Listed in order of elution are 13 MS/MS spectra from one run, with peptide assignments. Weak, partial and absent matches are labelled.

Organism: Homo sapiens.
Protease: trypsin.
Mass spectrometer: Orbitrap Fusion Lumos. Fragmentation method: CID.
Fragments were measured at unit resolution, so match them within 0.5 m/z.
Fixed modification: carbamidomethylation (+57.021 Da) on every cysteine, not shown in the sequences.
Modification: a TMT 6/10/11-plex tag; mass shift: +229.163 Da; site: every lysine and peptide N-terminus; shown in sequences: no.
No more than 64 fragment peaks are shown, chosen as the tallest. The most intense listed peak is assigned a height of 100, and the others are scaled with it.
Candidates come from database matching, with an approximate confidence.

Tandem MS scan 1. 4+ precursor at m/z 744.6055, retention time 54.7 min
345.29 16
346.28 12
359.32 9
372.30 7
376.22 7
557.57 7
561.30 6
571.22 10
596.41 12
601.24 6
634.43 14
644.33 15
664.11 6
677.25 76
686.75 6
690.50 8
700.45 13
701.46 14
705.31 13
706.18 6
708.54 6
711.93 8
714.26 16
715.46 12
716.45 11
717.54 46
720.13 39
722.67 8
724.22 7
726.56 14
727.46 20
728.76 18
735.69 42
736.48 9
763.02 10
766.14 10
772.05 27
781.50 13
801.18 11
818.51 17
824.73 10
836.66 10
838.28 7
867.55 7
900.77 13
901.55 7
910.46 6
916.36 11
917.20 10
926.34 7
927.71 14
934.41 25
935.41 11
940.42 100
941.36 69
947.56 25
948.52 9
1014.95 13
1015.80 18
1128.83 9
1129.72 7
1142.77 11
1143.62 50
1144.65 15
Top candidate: SEENEEPMETDQNAKEEEK with a sodium ion in place of a proton (+21.982 Da) (unlocalised)
Confidence: 90%
Other candidates: -
Species: Homo sapiens
Assignments:
376.22  y1
634.43  y3
1142.77  y5
728.76  y8^2
836.66  y10^2
601.24  y11^3
1014.95  y13^2
677.25  y13^3
720.13  y14^3
818.51  b5
947.56  b6
359.32  y1-17
948.52  b6 M+1

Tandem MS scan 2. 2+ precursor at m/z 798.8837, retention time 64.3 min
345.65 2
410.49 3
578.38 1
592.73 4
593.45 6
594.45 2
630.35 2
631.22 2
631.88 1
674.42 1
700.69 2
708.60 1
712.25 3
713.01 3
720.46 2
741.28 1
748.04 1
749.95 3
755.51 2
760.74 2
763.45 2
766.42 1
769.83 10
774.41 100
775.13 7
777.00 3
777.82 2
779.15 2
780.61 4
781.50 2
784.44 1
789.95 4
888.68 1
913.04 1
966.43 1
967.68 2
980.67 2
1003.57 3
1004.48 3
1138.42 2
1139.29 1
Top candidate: unknown

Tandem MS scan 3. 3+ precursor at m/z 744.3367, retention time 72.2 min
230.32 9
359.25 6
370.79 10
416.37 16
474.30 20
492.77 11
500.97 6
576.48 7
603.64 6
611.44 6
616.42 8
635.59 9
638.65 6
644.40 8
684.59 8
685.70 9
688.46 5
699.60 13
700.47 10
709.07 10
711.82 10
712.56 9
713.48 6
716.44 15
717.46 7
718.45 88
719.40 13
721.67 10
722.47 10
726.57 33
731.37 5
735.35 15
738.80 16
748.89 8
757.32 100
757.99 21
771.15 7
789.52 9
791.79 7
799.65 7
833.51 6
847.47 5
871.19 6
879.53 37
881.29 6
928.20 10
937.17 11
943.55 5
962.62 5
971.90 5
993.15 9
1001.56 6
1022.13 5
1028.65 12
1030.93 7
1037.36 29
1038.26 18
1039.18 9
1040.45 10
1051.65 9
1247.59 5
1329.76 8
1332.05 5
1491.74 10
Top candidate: EDLNCQEEEDPMNK and a sodium ion in place of a proton (+21.982 Da), position not fixed by the fragments
Confidence: 40%
Other candidates: something else - 60%
Assignments:
718.45  y4
492.77  y6^2
685.70  y9^2
879.53  y12^2
937.17  y13^2
474.30  b2
1247.59  b8
757.32  b10^2
719.40  y4 M+1

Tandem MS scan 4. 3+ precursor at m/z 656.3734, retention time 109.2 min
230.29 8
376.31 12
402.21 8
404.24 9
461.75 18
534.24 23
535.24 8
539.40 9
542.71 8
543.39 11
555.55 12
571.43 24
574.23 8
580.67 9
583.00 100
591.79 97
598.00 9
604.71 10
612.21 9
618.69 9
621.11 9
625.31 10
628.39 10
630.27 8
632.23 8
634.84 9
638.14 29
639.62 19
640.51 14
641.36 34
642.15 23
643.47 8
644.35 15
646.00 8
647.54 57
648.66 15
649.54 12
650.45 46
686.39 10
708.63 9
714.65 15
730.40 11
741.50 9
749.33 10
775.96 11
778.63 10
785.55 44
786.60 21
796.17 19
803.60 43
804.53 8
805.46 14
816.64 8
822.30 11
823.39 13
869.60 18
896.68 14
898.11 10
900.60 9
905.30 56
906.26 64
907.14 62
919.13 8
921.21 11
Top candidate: no peptide assigned

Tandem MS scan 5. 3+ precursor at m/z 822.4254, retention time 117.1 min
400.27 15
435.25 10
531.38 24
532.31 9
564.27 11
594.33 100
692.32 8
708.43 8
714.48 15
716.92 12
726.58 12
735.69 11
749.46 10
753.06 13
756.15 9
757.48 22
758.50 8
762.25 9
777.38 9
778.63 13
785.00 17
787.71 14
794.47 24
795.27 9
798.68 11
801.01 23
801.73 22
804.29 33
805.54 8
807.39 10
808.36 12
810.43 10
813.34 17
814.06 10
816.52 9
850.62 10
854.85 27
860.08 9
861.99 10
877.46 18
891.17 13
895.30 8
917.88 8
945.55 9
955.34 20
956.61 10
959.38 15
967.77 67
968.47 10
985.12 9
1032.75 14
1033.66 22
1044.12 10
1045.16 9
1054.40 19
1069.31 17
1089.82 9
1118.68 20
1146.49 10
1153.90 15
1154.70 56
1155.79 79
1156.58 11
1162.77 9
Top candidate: GLMPEFQFGTYSESERK picked at isotope +1
Confidence: 99%
Other candidates: -
Matched intensity: 21% | Species: Homo sapiens
Assignments:
877.46  y5
716.92  y10^2
854.85  y12^2
967.77  y14^2
1089.82  y16^2
400.27  b2
531.38  b3
757.48  b5
794.47  b12^2
758.50  b5 M+1

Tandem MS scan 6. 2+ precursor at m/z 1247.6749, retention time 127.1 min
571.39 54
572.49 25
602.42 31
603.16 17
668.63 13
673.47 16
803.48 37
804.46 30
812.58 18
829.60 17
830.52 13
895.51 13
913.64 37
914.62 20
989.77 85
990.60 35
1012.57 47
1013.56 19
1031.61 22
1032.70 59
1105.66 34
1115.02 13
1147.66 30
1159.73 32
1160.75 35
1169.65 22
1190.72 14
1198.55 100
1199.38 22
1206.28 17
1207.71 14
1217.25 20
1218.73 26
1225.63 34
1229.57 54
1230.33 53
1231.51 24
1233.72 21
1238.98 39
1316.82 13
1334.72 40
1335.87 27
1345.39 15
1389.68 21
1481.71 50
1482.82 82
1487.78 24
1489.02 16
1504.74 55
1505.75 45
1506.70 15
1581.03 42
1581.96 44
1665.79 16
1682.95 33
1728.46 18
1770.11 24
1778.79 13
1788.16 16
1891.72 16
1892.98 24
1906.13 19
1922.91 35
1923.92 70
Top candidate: LNNPGSTVFTEDCNILLK picked at isotope +1
Confidence: 99%
Other candidates: -
Matched intensity: 43% | Species: Homo sapiens
Assignments:
602.42  y3
829.60  y5
989.77  y6
1233.72  y8
1334.72  y9
1481.71  y10
1581.03  y11
1922.91  y15
571.39  b3
1012.57  b8
1159.73  b9
1389.68  b11
1504.74  b12
1778.79  b14
1891.72  b15
1316.82  y9-18
895.51  b7-18
1487.78  b12-17
812.58  b6 or y5-17
913.64  b7 or y14^2
572.49  b3 M+1
990.60  y6 M+1
1013.56  b8 M+1
1335.87  y9 M+1
1505.75  b12 M+1
1581.96  y11 M+1

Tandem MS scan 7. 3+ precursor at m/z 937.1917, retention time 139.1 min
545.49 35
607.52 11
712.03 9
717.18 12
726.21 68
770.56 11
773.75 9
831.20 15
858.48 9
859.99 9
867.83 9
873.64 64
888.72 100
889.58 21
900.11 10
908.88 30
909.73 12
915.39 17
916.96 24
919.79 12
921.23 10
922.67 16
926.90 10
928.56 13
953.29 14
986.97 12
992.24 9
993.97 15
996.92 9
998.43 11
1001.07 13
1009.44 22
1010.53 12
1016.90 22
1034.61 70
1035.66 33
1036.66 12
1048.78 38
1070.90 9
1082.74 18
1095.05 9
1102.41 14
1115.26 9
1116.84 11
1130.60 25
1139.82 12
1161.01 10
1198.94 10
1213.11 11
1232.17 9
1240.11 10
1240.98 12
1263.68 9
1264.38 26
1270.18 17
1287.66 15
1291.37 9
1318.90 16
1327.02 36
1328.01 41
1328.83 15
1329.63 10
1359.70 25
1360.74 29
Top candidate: TFEGNLTTKPIN[Deamidated]GAIFIFNPR
Confidence: 95%
Other candidates: -
Matched intensity: 35% | Species: Homo sapiens
Assignments:
1034.61  y9
1359.70  y12
1016.90  y16^2
1102.41  y18^2
1240.11  y20^2
607.52  b3
726.21  b9^2
831.20  b11^2
888.72  b12^2
916.96  b13^2
1009.44  b15^2
1082.74  b16^2
1035.66  y9 M+1

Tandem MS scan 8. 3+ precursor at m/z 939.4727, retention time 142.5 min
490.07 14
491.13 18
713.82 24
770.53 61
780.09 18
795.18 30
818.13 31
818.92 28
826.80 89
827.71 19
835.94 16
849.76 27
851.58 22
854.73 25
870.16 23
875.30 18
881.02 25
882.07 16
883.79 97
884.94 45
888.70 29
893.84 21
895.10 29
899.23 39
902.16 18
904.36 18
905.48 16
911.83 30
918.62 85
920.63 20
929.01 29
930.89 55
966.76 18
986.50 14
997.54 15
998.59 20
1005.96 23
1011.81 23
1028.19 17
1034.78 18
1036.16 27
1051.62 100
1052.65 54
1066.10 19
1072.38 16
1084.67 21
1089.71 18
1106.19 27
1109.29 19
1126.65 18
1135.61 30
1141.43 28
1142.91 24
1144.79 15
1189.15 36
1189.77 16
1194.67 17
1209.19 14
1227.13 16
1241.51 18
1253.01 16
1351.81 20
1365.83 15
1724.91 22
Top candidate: unknown

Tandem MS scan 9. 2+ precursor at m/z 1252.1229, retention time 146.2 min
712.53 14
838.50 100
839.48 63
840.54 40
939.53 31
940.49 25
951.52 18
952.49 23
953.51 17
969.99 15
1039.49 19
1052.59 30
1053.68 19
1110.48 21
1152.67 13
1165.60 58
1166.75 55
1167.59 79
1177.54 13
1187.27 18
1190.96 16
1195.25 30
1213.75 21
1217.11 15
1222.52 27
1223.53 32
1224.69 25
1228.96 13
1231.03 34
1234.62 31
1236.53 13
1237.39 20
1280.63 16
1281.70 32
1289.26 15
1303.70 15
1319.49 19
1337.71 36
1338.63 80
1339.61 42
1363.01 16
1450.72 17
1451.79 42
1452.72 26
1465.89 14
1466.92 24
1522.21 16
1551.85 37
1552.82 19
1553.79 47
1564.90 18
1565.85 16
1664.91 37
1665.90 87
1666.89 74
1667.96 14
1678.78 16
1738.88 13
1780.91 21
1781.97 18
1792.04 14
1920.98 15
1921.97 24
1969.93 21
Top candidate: SSMGMDISAIDLIN[Deamidated]IESFSSR
Confidence: 55%
Other candidates: SSMGMDISAIDLINIESFSSR picked at isotope +1 - 35%
Species: Homo sapiens
Assignments under the best match:
712.53  y6
940.49  y8
1281.70  y11
1465.89  y13
1552.82  y14
1665.90  y15
1780.91  y16
838.50  b6
951.52  b7
1222.52  b10
1337.71  b11
1450.72  b12
1678.78  b14
1792.04  b15
1920.98  b16
839.48  b6 M+1
1666.89  y15 M+1
1781.97  y16 M+1

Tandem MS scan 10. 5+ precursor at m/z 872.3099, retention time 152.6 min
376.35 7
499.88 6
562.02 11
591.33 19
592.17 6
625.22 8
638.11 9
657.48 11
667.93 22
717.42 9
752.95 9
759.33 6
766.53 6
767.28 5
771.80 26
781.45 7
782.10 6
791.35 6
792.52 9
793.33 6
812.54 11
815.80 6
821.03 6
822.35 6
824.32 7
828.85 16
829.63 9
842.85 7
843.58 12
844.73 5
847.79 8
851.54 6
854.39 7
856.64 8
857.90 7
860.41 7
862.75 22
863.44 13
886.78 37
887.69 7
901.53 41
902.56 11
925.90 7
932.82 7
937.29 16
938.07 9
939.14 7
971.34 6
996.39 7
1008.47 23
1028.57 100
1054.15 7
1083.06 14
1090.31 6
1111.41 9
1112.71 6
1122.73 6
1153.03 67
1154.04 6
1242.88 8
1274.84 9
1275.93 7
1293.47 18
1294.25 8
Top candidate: LAQDPFPLYPGEVLEKDITPLQVVLPNTALHLK picked at isotope +1
Confidence: 90%
Other candidates: -
Matched intensity: 54% | Species: Homo sapiens
Assignments:
376.35  y1
1122.73  y8
562.02  y8^2
667.93  y10^2
717.42  y11^2
886.78  y14^2
937.29  y15^2
863.44  y19^3
1028.57  y24^3
1083.06  y25^3
1153.03  y27^3
657.48  b4
901.53  b6
1274.84  b9
638.11  b9^2
1242.88  b18^2
1293.47  b19^2
792.52  y5-18
793.33  y5-18 M+1
902.56  b6 M+1
1275.93  b9 M+1

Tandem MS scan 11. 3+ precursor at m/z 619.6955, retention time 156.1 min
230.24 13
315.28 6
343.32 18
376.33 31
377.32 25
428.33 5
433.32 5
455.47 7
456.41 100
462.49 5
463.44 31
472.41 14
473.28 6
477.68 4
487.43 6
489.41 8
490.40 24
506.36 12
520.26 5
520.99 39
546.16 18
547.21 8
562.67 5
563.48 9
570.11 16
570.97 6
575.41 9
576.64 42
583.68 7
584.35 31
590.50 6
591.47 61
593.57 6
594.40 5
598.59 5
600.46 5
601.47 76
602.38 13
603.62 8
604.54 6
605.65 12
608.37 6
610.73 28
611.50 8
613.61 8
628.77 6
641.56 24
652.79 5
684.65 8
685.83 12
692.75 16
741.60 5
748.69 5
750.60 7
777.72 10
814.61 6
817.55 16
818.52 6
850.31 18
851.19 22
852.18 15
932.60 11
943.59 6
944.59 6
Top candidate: LFLVDDLVDSLK, carrying a sodium ion in place of a proton (+21.982 Da) at an undetermined site
Confidence: 90%
Other candidates: -
Species: Homo sapiens
Assignments:
376.33  y1
489.41  y2
576.64  y3
463.44  y6^2
520.99  y7^2
684.65  y10^2
343.32  b1
490.40  b2
817.55  b5
932.60  b6
641.56  b9^2
741.60  b11^2
315.28  a1
575.41  a3
472.41  b2-18 or y2-17
818.52  b5 M+1

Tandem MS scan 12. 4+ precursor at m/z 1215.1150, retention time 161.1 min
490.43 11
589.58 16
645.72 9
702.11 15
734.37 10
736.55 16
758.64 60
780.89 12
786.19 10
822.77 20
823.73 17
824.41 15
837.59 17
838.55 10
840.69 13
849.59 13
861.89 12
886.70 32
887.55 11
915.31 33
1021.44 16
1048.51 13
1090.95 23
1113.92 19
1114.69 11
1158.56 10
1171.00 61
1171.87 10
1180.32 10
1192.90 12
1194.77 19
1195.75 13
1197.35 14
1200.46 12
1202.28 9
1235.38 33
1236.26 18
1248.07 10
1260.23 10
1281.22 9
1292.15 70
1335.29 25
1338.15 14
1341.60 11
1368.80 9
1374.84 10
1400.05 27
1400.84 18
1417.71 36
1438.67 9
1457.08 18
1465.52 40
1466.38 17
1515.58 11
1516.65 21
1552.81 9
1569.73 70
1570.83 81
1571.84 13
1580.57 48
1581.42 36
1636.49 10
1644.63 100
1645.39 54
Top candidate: AMEELKEIIQQGPDWLELSEMTEQPDYDLETFVNK picked at isotope +1
Confidence: 35%
Other candidates: AMEELKEIIQQ[Deamidated]GPDWLELSEMTEQPDYDLETFVNK - 30%; AMEELKEIIQ[Deamidated]QGPDWLELSEMTEQPDYDLETFVNK - 15%; something else - 20%
Assignments under the best match:
490.43  y2
589.58  y3
736.55  y4
837.59  y5
1569.73  y11
849.59  y12^2
645.72  b7^2
702.11  b8^2
758.64  b9^2
822.77  b10^2
886.70  b11^2
915.31  b12^2
1171.00  b16^2
1235.38  b17^2
1292.15  b18^2
1335.29  b19^2
1400.05  b20^2
1465.52  b21^2
1580.57  b23^2
1644.63  b24^2
1552.81  y11-17
1374.84  a8
1194.77  y8 or y18^2
838.55  y5 M+1
1570.83  y11 M+1

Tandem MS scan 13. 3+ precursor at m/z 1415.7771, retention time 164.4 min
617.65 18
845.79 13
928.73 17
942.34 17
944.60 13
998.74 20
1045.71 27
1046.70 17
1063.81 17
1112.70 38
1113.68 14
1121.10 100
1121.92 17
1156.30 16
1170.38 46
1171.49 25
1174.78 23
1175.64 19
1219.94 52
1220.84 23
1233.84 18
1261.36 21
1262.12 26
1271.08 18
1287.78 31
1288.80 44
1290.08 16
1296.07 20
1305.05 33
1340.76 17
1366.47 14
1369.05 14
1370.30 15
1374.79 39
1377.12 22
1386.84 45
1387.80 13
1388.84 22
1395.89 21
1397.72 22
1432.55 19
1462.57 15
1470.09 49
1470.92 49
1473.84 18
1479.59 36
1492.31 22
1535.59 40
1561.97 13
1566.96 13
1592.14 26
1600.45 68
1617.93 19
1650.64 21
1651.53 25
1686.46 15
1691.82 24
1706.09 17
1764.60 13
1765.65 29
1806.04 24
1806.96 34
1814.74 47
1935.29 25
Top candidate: RLVEGTIN[Deamidated]PGETCLIIEDVVTSGSSVLETVEVLQK picked at isotope +1
Confidence: 90%
Other candidates: -
Matched intensity: 47% | Species: Homo sapiens
Assignments:
617.65  y3
845.79  y5
944.60  y6
1045.71  y7
1174.78  y8
1287.78  y9
1386.84  y10
1473.84  y11
1617.93  y13
1806.04  y15
998.74  b7
1063.81  b17^2
1121.10  b18^2
1170.38  b19^2
1219.94  b20^2
1271.08  b21^2
1479.59  b26^2
1535.59  b27^2
1600.45  b28^2
1814.74  b32^2
1935.29  b34^2
1046.70  y7 M+1
1175.64  y8 M+1
1387.80  y10 M+1
1806.96  y15 M+1